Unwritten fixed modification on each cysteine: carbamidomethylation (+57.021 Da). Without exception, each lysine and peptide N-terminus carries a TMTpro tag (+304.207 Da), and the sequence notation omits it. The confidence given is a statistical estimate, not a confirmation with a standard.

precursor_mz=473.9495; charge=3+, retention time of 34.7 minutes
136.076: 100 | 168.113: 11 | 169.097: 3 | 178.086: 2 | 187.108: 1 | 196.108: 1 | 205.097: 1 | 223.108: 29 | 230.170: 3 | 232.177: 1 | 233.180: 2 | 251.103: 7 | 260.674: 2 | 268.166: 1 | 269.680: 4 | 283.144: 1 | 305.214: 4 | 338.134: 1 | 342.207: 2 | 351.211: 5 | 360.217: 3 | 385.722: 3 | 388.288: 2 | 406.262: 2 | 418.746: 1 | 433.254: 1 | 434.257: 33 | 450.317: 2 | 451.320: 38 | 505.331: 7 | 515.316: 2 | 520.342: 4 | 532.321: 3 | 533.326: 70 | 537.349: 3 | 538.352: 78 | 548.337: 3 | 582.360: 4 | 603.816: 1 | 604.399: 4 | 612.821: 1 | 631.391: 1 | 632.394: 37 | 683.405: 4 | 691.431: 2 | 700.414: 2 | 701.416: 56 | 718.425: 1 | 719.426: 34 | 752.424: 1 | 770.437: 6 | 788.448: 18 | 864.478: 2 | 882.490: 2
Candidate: EVVSYSK (near certain, 99%)
Formula: C52[13C]14H108N10[15N]4O19; Explained intensity: 91%; Cleavages seen: 6 of 6; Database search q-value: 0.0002; Order taken from the database: none
Fragment annotation: 136.076 [Imm-Y], 169.097 [internal VS-H2O], 187.108 [internal VS], 223.108 [internal SY-CO], 251.103 [internal SY], 260.674 [y2-H2O++], 269.680 [y2++], 305.214 [intact tag], 338.134 [internal SYS], 342.207 [y3-H2O++], 351.211 [y3++], 385.722 [y4-H2O++], 406.262 [a1+], 434.257 [b1+], 451.320 [y1+], 505.331 [a2+], 515.316 [b2-H2O+], 520.342 [y2-H2O+], 533.326 [b2+], 538.352 [y2+], 604.399 [a3+], 632.394 [b3+], 683.405 [y3-H2O+], 691.431 [a4+], 701.416 [y3+], 719.426 [b4+], 770.437 [y4-H2O+], 788.448 [y4+], 864.478 [b5-H2O+], 882.490 [b5+]

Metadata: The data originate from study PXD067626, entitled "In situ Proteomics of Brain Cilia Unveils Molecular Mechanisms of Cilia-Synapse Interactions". The sample material stems from Mus musculus. Conditions of this sample: extract: streptavidin-enriched biotinylated proteins; fraction: fraction 5. For digestion, trypsin was used. Fragmentation by HCD.